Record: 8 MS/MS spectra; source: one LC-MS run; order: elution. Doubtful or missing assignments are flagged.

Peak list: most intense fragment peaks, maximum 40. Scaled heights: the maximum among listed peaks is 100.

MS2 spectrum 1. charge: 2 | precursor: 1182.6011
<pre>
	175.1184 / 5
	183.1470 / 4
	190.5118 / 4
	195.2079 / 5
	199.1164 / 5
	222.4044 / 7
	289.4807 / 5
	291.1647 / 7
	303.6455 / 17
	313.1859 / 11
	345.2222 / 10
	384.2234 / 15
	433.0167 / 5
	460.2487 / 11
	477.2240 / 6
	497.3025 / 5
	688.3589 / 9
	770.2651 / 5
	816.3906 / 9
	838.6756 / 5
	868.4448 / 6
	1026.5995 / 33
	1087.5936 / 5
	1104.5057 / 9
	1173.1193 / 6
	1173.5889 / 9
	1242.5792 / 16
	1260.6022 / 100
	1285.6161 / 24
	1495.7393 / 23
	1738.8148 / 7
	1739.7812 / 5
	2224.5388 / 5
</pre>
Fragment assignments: 291.16 = y3, 477.22 = y5, 816.39 = y8, 1285.62 = y12, 1495.74 = y14, 1738.81 = y16, 313.19 = b3, 384.22 = b4, 497.30 = b5, 868.44 = b8, 1173.12 = precursor-18^2, 1173.59 = precursor-17^2
Plausible peptides:
1. ALQALQNEPIPERSPQNGESGK selected as M+1 (highly likely)
Calculated monoisotopic mass: 2362.1877 Da | Protein: Double-stranded RNA-binding protein Staufen homolog 2 (STAU2, Q9NUL3) | Neutral mass: 2363.188 Da (M+1 peak)

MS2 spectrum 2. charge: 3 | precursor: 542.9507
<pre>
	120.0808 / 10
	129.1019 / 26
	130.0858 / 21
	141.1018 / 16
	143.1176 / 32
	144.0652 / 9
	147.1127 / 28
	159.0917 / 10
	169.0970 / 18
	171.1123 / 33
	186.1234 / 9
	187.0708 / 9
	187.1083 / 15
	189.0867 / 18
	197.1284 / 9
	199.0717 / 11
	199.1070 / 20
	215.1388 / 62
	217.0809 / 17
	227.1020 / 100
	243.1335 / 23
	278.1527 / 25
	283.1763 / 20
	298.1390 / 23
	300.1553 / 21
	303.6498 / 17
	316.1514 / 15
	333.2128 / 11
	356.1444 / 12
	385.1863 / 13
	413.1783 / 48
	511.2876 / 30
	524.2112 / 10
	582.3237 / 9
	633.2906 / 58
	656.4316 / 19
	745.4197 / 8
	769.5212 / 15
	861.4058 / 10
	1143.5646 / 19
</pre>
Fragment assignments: 147.11 = y1, 278.15 = y2, 633.29 = y5, 861.41 = y7, 1143.56 = y9, 243.13 = b2, 300.16 = b3, 129.10 = y1-18, 130.09 = y1-17, 215.14 = a2, 356.14 = internal-PEE, 511.29 = internal-PK[Carbamidomethyl]LD
Plausible peptides:
1. IEGLAPK[Carbamidomethyl]LDPEEMK (more likely than not)
Neutral mass: 1625.830 Da

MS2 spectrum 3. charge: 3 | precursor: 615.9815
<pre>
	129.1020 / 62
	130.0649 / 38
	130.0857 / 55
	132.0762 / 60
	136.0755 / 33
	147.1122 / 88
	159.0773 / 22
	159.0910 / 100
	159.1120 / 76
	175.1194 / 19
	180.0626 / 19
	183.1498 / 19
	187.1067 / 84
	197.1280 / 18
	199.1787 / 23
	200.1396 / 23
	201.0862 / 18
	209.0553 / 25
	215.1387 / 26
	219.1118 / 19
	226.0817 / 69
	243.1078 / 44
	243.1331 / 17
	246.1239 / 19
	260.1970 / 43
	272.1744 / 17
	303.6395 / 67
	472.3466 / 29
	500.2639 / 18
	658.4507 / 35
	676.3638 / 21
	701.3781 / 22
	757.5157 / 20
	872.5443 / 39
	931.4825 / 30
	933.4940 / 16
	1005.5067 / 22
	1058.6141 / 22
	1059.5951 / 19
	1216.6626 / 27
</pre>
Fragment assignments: 147.11 = y1, 260.20 = y2, 472.35 = y4, 658.45 = y5, 757.52 = y6, 872.54 = y7, 1058.61 = y9, 1216.66 = y11, 243.11 = b2, 129.10 = y1-18, 130.09 = y1-17, 226.08 = b2-17, 159.08 = internal-GT, 159.09 = imm. W
Plausible peptides:
1. NQNSWGTGEDVK[Carboxymethyl]VILK (more likely than not)
Neutral mass: 1844.923 Da

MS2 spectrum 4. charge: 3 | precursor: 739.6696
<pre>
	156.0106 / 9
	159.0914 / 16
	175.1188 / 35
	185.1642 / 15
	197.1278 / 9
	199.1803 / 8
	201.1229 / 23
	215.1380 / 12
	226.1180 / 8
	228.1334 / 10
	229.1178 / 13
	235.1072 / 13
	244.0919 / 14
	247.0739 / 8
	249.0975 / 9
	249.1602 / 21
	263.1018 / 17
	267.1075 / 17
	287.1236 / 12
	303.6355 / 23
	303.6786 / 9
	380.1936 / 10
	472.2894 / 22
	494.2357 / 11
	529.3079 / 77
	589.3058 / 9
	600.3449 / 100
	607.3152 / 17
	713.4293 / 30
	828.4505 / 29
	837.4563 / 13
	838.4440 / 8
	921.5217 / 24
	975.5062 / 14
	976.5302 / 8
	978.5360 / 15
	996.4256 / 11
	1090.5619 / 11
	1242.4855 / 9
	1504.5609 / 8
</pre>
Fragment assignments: 175.12 = y1, 472.29 = y4, 529.31 = y5, 600.34 = y6, 713.43 = y7, 828.45 = y8, 1090.56 = y10, 267.11 = b2, 380.19 = b3, 494.24 = b4, 607.32 = b5, 996.43 = b8, 1242.49 = b10, 1504.56 = b12, 228.13 = y4-17^2, 249.10 = b2-18, 589.31 = b5-18, 201.12 = internal-SI, 226.12 = internal-AGP, 229.12 = internal-DI, 235.11 = internal-DF-28, 247.07 = internal-MD, 263.10 = internal-DF
Plausible peptides:
1. EHINLGC[Carbamidomethyl]D[Carbamidomethyl]MDFDIAGPSIR (more likely than not)
Neutral mass: 2215.987 Da

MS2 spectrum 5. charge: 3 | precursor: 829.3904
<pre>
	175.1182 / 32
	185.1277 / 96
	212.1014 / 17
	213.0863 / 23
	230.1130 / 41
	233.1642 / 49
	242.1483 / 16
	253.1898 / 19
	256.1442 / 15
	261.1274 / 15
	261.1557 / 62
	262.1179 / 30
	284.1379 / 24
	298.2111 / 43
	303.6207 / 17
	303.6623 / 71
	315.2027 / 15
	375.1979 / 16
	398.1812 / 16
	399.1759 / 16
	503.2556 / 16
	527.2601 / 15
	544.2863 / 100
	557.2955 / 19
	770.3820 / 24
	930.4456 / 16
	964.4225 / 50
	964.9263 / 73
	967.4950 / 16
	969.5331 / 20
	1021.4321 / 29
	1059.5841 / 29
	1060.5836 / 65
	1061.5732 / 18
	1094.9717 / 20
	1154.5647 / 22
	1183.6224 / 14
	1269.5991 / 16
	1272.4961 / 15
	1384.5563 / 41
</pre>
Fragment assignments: none made
Plausible peptides: no reliable match
Neutral mass: 2485.149 Da

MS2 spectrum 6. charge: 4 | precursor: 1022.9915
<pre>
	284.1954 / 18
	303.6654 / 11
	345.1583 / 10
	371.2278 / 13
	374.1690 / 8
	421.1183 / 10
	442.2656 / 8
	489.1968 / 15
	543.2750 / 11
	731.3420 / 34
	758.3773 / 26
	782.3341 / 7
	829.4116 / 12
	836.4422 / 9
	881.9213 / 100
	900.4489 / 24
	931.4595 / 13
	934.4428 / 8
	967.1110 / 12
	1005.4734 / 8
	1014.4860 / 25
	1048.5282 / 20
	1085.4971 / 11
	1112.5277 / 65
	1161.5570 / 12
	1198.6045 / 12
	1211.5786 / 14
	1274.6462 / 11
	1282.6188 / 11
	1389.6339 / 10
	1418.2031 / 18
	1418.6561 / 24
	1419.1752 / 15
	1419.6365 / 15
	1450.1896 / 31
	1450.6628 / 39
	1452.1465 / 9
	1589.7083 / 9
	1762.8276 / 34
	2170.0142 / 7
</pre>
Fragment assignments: 1014.49 = y8, 1198.60 = y10, 1450.19 = y26^2, 967.11 = y26^3
Plausible peptides:
1. VMEC[Carbamidomethyl]LASGILLPGGPGLHDPC[Carbamidomethyl]ERDPTDALSYM[Oxidation]TIQQK selected as M+3 (about even)
Neutral mass: 4087.937 Da (M+3 peak)

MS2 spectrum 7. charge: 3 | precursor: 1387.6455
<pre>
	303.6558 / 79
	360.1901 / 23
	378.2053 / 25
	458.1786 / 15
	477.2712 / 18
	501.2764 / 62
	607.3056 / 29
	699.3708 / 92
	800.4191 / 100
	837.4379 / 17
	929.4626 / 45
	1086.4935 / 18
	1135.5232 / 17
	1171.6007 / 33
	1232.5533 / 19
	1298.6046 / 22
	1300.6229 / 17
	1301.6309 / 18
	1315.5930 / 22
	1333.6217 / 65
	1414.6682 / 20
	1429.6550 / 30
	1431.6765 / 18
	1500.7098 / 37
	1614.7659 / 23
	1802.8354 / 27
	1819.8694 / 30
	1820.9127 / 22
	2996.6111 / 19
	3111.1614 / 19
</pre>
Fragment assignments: 501.28 = y4, 699.37 = y6, 800.42 = y7, 929.46 = y8, 1171.60 = y10, 1300.62 = y11, 1429.66 = y12, 1500.71 = y13, 1135.52 = b11, 1232.55 = b12, 1333.62 = b13, 1315.59 = b13-18, 607.31 = internal-PPPSLD, 1301.63 = y11 isotope
Plausible peptides:
1. GLGC[Carbamidomethyl]QTLGPHNPTPPPSLDMFAEELAEEELETPTPTQR selected as M+1 (highly likely)
Calculated monoisotopic mass: 4158.9514 Da | Protein: CD2 antigen cytoplasmic tail-binding protein 2 (CD2BP2, O95400) | Neutral mass: 4159.915 Da (M+1 peak)

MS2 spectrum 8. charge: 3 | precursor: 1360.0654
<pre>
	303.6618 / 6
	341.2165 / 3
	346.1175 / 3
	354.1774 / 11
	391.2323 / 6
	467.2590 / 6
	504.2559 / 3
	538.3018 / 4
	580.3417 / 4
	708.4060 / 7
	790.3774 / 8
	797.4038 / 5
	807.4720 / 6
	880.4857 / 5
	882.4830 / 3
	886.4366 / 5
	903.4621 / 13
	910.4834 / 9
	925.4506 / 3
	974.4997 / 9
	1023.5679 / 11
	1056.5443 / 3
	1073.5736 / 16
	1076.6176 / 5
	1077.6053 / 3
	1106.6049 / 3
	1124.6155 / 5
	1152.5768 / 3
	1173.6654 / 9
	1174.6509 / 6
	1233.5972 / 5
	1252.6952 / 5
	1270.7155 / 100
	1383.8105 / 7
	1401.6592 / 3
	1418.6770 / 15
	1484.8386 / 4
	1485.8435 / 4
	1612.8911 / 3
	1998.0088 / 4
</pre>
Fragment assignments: 880.49 = y7, 1076.62 = y9, 1173.67 = y10, 1270.72 = y11, 1383.81 = y12, 1484.84 = y13, 1612.89 = y14, 504.26 = b5, 790.38 = b8, 903.46 = b9, 974.50 = b10, 1073.57 = b11, 1233.60 = b12, 1418.68 = b14, 886.44 = b17^2, 1998.01 = b19, 1252.70 = y11-18, 1056.54 = b11-17, 1401.66 = b14-17, 341.22 = internal-LQV, 346.12 = internal-C[Carbamidomethyl]GQ, 354.18 = internal-QPQ, 391.23 = internal-PPPV, 467.26 = internal-PQQL, 538.30 = internal-PPPVF, 580.34 = internal-PQQLL, 1485.84 = y13 isotope
Plausible peptides:
1. GVD[Dehydrated]HLTNAIAVC[Carbamidomethyl]GQPQQLLQVLQQTLPPPVFQMLLTK (less likely)
Neutral mass: 4077.174 Da

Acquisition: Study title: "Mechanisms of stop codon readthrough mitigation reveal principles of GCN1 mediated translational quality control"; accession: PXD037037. Species listed for the study: Caenorhabditis elegans and Homo sapiens. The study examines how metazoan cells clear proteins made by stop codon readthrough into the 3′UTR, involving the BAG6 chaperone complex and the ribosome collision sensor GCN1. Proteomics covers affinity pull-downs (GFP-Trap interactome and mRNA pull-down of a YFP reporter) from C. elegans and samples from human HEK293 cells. Protein digestion was performed with trypsin. Data were collected with HCD fragmentation on Q Exactive HF.